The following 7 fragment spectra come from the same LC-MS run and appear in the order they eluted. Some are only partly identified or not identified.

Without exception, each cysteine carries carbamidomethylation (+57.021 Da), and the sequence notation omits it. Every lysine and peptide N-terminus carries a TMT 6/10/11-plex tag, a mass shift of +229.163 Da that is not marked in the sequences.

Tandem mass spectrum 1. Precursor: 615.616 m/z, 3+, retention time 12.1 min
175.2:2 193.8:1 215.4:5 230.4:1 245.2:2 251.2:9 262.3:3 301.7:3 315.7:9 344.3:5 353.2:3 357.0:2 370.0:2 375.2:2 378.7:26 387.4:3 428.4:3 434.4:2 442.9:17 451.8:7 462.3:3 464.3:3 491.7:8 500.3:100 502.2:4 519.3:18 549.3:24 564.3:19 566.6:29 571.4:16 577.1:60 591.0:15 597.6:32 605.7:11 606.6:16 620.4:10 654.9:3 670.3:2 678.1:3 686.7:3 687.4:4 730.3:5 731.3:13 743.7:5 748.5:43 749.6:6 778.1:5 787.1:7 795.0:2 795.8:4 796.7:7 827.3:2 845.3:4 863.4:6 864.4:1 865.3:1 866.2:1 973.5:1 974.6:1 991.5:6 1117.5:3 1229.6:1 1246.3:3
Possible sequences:
- RDEGS[+79.9663]QDQTGSLSR (0.99)
PTMs: phosphorylation on S5; Monoisotopic mass: 1843.8264 Da; Matched intensity: 59%; Backbone bonds with an ion: 12 of 13; Precursor neutral mass: 1843.826 Da
Ion assignments:
y1+ 175.2
y2-NH3+ 245.2
b2++ 251.2
y2+ 262.3
b3++ 315.7
b4++ 344.3
b5-H3PO4++ 378.7
b6-H3PO4++ 442.9
y4+ 462.3
b6++ 491.7
b7-H3PO4++ 500.3
y5-NH3+ 502.2
y5+ 519.3
b7++ 549.3
b8-H3PO4++ 564.3
y6+ 620.4
b9-H2O++ 654.9
b4-NH3+ 670.3
b11-H3PO4++ 686.7
b4+ 687.4
y13++ 730.3
y7-NH3+ 731.3
b12-H3PO4++ 743.7
y7+ 748.5
y7+ isotope 749.6
b13-H3PO4++ 787.1
y8+ 863.4
y8+ isotope 864.4
y9+ 991.5
y11-H3PO4+ 1117.5

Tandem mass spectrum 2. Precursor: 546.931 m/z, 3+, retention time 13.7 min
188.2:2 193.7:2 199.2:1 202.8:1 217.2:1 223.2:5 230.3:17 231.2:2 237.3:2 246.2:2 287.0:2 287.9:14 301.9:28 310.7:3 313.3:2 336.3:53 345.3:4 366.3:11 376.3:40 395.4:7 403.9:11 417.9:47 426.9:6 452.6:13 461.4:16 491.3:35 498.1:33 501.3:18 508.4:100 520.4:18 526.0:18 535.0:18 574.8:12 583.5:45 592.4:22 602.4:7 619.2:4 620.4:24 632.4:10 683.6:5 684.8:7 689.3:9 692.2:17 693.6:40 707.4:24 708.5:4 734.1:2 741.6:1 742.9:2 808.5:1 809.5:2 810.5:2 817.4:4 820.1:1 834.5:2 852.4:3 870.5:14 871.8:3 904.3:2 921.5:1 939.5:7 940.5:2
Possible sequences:
- RSES[+79.9663]YSEDK (0.80)
- RS[+79.9663]ESYSEDK (0.20)
Localization is not certain.
Precursor neutral mass: 1637.771 Da
Ion assignments (first sequence):
b1++ 193.7
y2++ 246.2
b3++ 301.9
y3++ 310.7
b4-H3PO4++ 336.3
y4-H2O++ 345.3
y1+ 376.3
b5-H3PO4++ 417.9
y5-H2O++ 426.9
b6-H3PO4++ 461.4
y2+ 491.3
b6-H2O++ 501.3
b7-H3PO4++ 526.0
y7-H3PO4++ 535.0
b7++ or y7-H2O++ 574.8
b8-H3PO4++ 583.5
y3+ 620.4
b8++ 632.4
y4+ 707.4
y4+ isotope 708.5
b5-H3PO4+ 834.5
y5-H2O+ 852.4
y5+ 870.5
b6-H3PO4+ 921.5
y6-H3PO4+ 939.5
y6-H3PO4+ isotope 940.5

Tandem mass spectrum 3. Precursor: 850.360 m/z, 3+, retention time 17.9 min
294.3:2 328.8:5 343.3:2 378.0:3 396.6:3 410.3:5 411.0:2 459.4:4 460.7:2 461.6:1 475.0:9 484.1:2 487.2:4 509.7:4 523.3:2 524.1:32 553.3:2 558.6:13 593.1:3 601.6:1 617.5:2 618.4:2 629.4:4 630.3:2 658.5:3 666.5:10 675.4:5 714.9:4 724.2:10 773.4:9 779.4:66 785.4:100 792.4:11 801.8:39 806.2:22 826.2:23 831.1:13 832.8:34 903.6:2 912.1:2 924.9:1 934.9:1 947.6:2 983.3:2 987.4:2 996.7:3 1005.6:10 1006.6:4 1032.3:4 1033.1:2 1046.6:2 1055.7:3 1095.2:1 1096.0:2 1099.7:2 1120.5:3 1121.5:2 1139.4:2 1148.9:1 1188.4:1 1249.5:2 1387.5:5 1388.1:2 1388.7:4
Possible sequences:
- KS[+79.9663]YESS[+79.9663]EDCSEAAGSPAR (0.55)
- KS[+79.9663]YES[+79.9663]SEDCSEAAGSPAR (0.40)
Localization is not certain.
Precursor neutral mass: 2548.058 Da
Ion assignments (first sequence):
b2-H3PO4++ 328.8
y3+ 343.3
b2++ 378.0
b3-H3PO4++ 410.3
b3++ 459.4
b4-H3PO4++ 475.0
y5+ 487.2
b4++ 524.1
y6+ or b5-H2O++ 558.6
y7+ 629.4
y7+ isotope 630.3
b7-H3PO4++ 666.5
b8-H3PO4++ 724.2
b11-H3PO4++ 912.1
b12++ 996.7
y10+ 1005.6
y10+ isotope 1006.6
b13++ 1032.3
b4+ 1046.6
y11+ 1120.5
y11+ isotope 1121.5
b17-H3PO4++ 1139.4

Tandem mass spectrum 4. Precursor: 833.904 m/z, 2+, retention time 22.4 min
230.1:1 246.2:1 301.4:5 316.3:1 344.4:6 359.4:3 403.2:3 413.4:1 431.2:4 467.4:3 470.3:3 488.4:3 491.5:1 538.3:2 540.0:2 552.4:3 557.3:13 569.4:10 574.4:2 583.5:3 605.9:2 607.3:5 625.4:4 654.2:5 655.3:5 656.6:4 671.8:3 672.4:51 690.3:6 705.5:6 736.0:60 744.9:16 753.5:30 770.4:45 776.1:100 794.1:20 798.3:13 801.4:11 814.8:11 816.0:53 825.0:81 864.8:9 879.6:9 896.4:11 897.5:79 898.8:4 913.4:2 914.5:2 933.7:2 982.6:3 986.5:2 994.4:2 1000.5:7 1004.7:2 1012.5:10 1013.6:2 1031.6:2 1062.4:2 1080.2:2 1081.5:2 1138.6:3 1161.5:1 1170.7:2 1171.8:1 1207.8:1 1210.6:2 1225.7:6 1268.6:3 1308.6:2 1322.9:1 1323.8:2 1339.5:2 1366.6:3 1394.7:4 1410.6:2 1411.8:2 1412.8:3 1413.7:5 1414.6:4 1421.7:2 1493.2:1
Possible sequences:
- NSGS[+79.9663]DGSPSPLLAR (0.98)
PTMs: phosphorylation on S4; Monoisotopic mass: 1665.7926 Da; Matched intensity: 50%; Backbone bonds with an ion: 10 of 13; Precursor neutral mass: 1665.793 Da
Ion assignments:
y2+ 246.2
b1+ 344.4
y3+ 359.4
a2+ 403.2
b2+ 431.2
b3-H2O+ 470.3
b3+ 488.4
y5-NH3+ 552.4
b4-H3PO4+ 557.3
y5+ 569.4
b4+ 655.3
y6+ 656.6
b5-H3PO4+ 672.4
y7+ 753.5
b5+ 770.4
prec-H2O++ 825.0
y9-H2O+ 879.6
b7-H2O+ 896.4
y9+ 897.5
b8-H3PO4+ 913.4
b9-H3PO4+ 1000.5
y10+ 1012.5
y10+ isotope 1013.6
y12-H3PO4+ 1138.6
b11-H3PO4+ 1210.6
y13-H3PO4+ 1225.7
b11+ 1308.6
b13-H3PO4+ 1394.7
b12+ 1421.7

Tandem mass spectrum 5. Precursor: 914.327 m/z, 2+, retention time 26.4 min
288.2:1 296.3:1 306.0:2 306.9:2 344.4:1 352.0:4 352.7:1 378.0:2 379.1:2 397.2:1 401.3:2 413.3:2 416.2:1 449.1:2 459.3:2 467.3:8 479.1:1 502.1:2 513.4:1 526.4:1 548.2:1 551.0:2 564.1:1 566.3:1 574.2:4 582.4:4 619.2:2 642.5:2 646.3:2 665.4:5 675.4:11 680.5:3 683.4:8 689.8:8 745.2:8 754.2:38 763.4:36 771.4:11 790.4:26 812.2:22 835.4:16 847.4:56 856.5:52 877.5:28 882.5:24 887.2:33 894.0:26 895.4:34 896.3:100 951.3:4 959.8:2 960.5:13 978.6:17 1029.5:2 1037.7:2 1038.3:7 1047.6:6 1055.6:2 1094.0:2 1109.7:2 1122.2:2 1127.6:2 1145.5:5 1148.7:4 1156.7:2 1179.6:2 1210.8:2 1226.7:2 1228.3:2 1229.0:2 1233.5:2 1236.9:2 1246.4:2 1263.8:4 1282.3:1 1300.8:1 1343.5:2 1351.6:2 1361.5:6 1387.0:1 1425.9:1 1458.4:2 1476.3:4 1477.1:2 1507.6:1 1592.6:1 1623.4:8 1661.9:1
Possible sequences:
- NDDTDSTS[+79.9663]TDDM[+15.9949]W (0.75)
- NDDTDST[+79.9663]STDDM[+15.9949]W (0.15)
- NDDTDS[+79.9663]TSTDDM[+15.9949]W (0.05)
Localization is not certain.
Precursor neutral mass: 1826.639 Da
Ion assignments (first sequence):
y2+ 352.0
y3-H2O+ 449.1
y3+ 467.3
b3+ 574.2
y4+ 582.4
y5-H2O+ 665.4
b4+ 675.4
y5+ 683.4
b12-H3PO4++ 763.4
b5+ 790.4
b6+ 877.5
y7+ 951.3
b7-H2O+ 960.5
b7+ 978.6
y8+ 1038.3
b8-H3PO4+ 1047.6
b8-H2O+ 1127.6
b8+ 1145.5
b9-H3PO4+ 1148.7
b10-H3PO4+ 1263.8
b10+ 1361.5
b12+ 1623.4

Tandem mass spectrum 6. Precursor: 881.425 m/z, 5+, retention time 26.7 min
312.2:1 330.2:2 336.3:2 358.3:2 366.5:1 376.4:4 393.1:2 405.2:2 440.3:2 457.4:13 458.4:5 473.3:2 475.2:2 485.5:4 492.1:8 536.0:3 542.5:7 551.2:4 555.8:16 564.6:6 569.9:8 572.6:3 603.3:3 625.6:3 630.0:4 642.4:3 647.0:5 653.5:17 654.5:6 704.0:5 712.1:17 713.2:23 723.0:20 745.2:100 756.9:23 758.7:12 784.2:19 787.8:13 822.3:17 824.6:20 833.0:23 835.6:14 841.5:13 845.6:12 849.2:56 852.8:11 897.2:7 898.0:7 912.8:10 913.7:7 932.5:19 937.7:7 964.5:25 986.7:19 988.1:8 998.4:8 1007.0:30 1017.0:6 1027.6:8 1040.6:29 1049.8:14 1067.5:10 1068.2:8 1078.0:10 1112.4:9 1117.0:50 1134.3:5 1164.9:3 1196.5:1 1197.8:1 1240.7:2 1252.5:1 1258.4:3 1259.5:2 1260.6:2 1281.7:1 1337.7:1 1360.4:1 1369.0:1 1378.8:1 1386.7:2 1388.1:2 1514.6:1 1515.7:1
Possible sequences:
- QVPVMQGTGMQGASIQGGSQPGGFS[+79.9663]PGQNQVTPQDHEK (0.55)
- QVPVMQGTGMQGASIQGGSQPGGFSPGQNQVT[+79.9663]PQDHEK (0.30)
- QVPVMQGTGMQGAS[+79.9663]IQGGSQPGGFSPGQNQVTPQDHEK (0.10)
- QVPVMQGTGMQGASIQGGS[+79.9663]QPGGFSPGQNQVTPQDHEK (0.05)
Localization is not certain.
Precursor neutral mass: 4402.089 Da
Ion assignments (first sequence):
y1+ 376.4
b2+ 457.4
b2+ isotope 458.4
y6++ 492.1
y7++ 542.5
y3+ 642.4
b4+ 653.5
b4+ isotope 654.5
y10++ 713.2
y19+++ 787.8
y21+++ 835.6
y23+++ 897.2
b6+ 912.8
b6+ isotope 913.7
y14++ 937.7
y6-H2O+ 964.5

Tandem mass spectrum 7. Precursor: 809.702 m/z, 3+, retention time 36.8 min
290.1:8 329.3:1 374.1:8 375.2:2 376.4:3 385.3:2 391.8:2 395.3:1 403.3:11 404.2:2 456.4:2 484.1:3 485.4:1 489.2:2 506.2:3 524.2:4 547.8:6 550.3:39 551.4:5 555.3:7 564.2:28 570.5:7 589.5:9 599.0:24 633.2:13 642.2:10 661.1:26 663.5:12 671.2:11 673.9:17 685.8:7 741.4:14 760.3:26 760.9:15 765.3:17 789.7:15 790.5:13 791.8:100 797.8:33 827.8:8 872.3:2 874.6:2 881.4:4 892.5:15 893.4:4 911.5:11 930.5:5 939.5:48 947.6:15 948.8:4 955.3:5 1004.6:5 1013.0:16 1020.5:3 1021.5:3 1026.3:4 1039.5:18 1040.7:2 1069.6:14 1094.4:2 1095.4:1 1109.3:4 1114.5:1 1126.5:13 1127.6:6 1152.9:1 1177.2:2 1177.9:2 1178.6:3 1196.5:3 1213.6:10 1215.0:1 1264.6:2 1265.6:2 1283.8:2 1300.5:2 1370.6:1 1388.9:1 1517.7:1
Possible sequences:
- VSS[+79.9663]QAEDTSSSFDNLFIDR (0.50)
- VS[+79.9663]SQAEDTSSSFDNLFIDR (0.50)
Localization is not certain.
Precursor neutral mass: 2426.084 Da
Ion assignments (first sequence):
y2+ 290.1
y3+ 403.3
y3+ isotope 404.2
b3-H3PO4+ 485.4
y4+ 550.3
y4+ isotope 551.4
y9++ or b8++ 564.2
b9-H2O++ or y10-NH3++ 599.0
y5+ 663.5
b11-H2O++ 685.8
b5-NH3+ 765.3
y7+ 892.5
b6+ 911.5
b15-H2O++ 930.5
b15++ 939.5
b16++ 1013.0
b17-H3PO4++ 1020.5
b7+ 1026.3
y8+ 1039.5
b17++ 1069.6
y9+ 1126.5
y10+ 1213.6

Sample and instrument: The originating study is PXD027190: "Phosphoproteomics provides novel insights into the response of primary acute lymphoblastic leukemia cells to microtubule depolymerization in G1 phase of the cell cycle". Sample origin: Homo sapiens. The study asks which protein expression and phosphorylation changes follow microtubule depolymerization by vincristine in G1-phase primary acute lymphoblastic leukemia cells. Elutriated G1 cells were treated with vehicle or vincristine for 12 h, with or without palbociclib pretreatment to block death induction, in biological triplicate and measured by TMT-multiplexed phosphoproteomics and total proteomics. Sample conditions: strain: ALL-5 primary acute lymphoblastic leukemia cells; material: cells (G1 phase, elutriated); health: acute lymphoblastic leukemia; medium: Iscove's Modified Dulbecco's Medium with supplements; extract: phosphopeptide enriched (TiO2 and Fe-NTA). Digestion was done with trypsin. Mass spectrometer: Orbitrap Fusion Lumos. Expect fragment mass errors of up to 0.5 m/z.